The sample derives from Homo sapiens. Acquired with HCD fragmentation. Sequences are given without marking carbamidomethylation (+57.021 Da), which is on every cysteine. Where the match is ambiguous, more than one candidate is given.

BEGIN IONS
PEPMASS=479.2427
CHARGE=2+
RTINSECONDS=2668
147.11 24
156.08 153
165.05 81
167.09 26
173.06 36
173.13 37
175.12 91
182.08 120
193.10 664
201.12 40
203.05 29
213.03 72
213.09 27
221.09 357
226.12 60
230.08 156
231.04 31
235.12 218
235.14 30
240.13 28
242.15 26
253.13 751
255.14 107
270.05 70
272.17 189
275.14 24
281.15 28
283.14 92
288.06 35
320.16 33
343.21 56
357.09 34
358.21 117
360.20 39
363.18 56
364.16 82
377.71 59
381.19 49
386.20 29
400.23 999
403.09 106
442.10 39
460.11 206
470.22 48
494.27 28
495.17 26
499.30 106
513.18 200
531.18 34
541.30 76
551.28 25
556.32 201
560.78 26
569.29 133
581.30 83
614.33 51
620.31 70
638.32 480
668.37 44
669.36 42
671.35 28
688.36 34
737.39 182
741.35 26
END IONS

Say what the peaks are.
156.08 [y1], 193.10 [a2], 221.09 [b2], 235.12 [y2-H2O], 253.13 [y2], 320.16 [b3], 360.20 [y7-H2O²⁺], 363.18 [y3-H2O], 364.16 [y3-NH3], 381.19 [y3], 386.20 [int(GSIQ)], 494.27 [y4], 581.30 [y5], 620.31 [y6-H2O], 638.32 [y6], 737.39 [y7]

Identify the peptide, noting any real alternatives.
- GYVGSIQPH: 0.99

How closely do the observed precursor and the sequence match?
-0.8 ppm, based on a calculated m/z of 479.2431.

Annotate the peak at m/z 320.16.
The peak at m/z 320.16 is the ion b3, which here means the first 3 residues (GYV), charge 1+.